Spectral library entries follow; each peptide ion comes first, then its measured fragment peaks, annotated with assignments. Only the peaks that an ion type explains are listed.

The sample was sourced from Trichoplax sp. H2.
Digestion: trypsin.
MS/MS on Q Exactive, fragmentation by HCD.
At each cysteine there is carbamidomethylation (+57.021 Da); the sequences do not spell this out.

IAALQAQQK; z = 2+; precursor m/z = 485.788
> 84.045 57 <Q-NH3 immonium>
> 84.081 150 <K-NH3 immonium>
> 86.097 999 <L/I immonium>
> 101.071 29 <Q immonium>
> 129.102 260 <y1-H2O>
> 130.086 26 <y1-NH3>
> 147.113 107 <y1>
> 157.133 427 <a2>
> 185.128 420 <b2>
> 214.156 25 <internal LQ-CO>
> 242.151 21 <internal LQ>
> 256.165 182 <b3>
> 258.143 22 <y2-NH3>
> 275.171 29 <y2>
> 313.187 15 <internal ALQ>
> 474.265 117 <y4>
> 585.299 71 <y5-NH3>
> 602.326 88 <y5>
> 715.404 34 <y6>
> 786.446 112 <y7>
Certainty: confident, 99%

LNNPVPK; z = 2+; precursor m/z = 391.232
> 70.066 97 <P immonium>
> 72.081 166 <V immonium>
> 84.081 151 <K-NH3 immonium>
> 86.097 999 <L/I immonium>
> 87.056 59 <N immonium>
> 101.108 14 <K immonium>
> 129.102 164 <y1-H2O>
> 130.086 88 <y1-NH3>
> 147.113 180 <y1>
> 169.133 21 <internal PV-CO>
> 197.129 11 <internal PV>
> 200.139 17 <a2>
> 211.107 60 <b2-NH3>
> 212.102 22 <internal NP>
> 226.154 21 <y2-H2O>
> 228.134 160 <b2>
> 229.092 15 <internal NN>
> 244.165 310 <y2>
> 311.171 50 <internal NPV>
> 325.151 15 <b3-NH3>
> 326.146 23 <internal NNP>
> 342.174 12 <b3>
> 425.216 21 <internal NNPV>
> 440.288 67 <y4>
> 554.330 23 <y5>
> 668.375 12 <y6>
Certainty: confident, 98%

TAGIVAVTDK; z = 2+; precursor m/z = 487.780
> 72.081 281 <V immonium>
> 74.061 218 <a1>
> 86.097 999 <L/I immonium>
> 143.118 170 <internal GI-CO>
> 145.097 967 <a2>
> 147.112 76 <y1>
> 171.113 93 <internal GI>
> 173.092 454 <b2>
> 230.113 277 <b3>
> 270.180 81 <internal GIV>
> 363.185 104 <y3>
> 462.255 85 <y4>
> 533.296 118 <y5>
> 632.358 102 <y6>
> 802.461 93 <y8>
Certainty: confident, 99%

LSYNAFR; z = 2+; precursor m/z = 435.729
> 86.097 999 <L/I immonium>
> 87.056 46 <N immonium>
> 120.081 96 <F immonium>
> 136.075 209 <Y immonium>
> 158.092 78 <y1-NH3>
> 173.129 75 <a2>
> 175.119 91 <y1>
> 186.087 36 <internal NA>
> 201.123 42 <b2>
> 278.111 11 <internal YN>
> 393.225 22 <y3>
> 507.273 31 <y4>
> 670.326 37 <y5>
> 757.369 13 <y6>
Certainty: probable, 95%